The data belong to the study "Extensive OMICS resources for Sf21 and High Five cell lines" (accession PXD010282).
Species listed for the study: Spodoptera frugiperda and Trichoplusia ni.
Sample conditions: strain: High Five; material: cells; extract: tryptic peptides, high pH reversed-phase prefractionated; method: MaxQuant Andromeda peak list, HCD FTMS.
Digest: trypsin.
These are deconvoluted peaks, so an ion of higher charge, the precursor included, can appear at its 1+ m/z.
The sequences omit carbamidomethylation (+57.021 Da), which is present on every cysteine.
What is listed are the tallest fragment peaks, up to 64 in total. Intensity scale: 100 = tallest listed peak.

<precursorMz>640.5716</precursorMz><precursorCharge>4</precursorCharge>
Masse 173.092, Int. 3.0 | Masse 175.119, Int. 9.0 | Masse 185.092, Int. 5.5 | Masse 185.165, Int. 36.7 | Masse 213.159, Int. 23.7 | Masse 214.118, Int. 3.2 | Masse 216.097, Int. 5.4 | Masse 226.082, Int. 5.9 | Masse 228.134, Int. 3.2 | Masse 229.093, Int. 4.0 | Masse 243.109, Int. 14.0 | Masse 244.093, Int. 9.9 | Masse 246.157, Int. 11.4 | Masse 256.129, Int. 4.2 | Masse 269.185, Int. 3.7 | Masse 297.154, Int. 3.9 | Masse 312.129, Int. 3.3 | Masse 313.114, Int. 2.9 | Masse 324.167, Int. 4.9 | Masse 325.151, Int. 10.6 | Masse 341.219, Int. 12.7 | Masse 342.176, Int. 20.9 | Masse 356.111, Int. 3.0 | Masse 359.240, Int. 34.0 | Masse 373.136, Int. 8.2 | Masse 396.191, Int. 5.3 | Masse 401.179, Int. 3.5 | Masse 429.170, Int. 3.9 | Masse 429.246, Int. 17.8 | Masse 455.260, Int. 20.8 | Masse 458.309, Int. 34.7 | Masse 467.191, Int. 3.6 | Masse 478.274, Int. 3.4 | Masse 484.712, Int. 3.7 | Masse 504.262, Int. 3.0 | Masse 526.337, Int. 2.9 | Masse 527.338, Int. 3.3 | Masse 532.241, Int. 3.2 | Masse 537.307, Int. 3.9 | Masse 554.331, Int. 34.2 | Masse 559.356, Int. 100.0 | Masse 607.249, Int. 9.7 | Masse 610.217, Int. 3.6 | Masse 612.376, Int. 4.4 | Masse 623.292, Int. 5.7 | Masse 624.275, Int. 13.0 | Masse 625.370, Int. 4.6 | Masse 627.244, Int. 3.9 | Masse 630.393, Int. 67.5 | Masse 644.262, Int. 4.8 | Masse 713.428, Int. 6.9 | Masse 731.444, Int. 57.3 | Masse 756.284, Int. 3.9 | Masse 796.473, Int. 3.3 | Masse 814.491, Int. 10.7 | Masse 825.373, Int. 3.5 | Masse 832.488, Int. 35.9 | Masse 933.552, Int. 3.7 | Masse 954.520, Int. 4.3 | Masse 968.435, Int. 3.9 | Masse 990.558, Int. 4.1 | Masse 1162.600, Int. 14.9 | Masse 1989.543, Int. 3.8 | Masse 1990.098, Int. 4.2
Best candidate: LVQNVANNTNEEAGDGTTTATVLAR
Estimated confidence: 0.99
Modified residues: none; Formula: C104H175N33O42; Calculated monoisotopic mass: 2558.2572 Da; Precursor error: +0.0 ppm; Matched intensity: 78%; Neutral mass: 2558.257 Da
Matched peaks: 175.119 = y1; 246.157 = y2; 359.240 = y3; 458.309 = y4; 559.356 = y5; 630.393 = y6; 731.444 = y7; 832.488 = y8; 990.558 = y10; 1162.600 = y12; 213.159 = b2; 341.219 = b3; 455.260 = b4; 554.331 = b5; 625.370 = b6; 612.376 = y6-H2O; 713.428 = y7-H2O; 537.307 = b5-NH3; 185.165 = a2; 526.337 = a5; 173.092 = internal-TA; 214.118 = internal-NV; 216.097 = internal-NT; 226.082 = internal-NE-H2O; 228.134 = internal-VQ; 229.093 = internal-NN; 243.109 = internal-QN; 244.093 = internal-NE; 342.176 = internal-VQN; 373.136 = internal-NEE; 401.179 = internal-ANNT